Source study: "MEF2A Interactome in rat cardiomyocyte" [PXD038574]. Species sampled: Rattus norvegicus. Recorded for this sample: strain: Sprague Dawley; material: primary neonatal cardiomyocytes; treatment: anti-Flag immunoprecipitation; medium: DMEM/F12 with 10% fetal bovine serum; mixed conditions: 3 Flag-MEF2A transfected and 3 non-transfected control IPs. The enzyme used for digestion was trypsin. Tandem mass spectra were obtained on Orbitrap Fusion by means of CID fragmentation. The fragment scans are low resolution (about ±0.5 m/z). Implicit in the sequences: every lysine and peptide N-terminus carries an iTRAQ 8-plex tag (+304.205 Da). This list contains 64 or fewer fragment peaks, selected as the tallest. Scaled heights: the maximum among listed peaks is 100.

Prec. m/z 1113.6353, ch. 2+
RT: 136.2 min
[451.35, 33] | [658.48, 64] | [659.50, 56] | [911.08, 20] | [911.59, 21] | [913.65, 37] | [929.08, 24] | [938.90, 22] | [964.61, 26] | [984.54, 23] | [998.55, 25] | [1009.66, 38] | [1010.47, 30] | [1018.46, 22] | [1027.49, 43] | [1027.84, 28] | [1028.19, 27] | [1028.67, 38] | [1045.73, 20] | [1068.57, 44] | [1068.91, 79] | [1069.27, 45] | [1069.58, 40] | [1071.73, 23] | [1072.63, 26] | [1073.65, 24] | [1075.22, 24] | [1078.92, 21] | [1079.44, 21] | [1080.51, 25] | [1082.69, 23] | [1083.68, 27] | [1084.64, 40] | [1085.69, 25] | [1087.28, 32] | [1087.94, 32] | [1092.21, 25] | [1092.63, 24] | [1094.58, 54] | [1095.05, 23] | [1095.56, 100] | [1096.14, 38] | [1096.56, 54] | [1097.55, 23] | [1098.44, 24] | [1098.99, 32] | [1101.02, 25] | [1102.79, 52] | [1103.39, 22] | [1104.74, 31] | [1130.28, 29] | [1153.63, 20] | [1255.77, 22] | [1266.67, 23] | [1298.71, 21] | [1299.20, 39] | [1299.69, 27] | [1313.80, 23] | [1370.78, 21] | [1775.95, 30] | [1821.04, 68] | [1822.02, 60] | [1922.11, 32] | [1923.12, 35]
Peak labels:
451.35 → y1+ +K
913.65 → y5+
1255.77 → y8+ +LND
1821.04 → y14+
911.08 → y14++
1084.64 → b8+
1313.80 → b10+ +ND
1775.95 → b14+
1104.74 → parent-H2O++
1085.69 → b8+ 13C
1822.02 → y14+ 13C
Peptide candidates:
  TPAGLQVLNDYLADK [fairly confident, 90%]
Elemental formula: C86[13C]14H164N24[15N]2O30; Theoretical neutral mass: 2225.2517 Da; Bonds covered: 5 of 14; Neutral mass: 2225.256 Da; Order not shown by the fragments: P2-V7, N9-D10, Y11-D14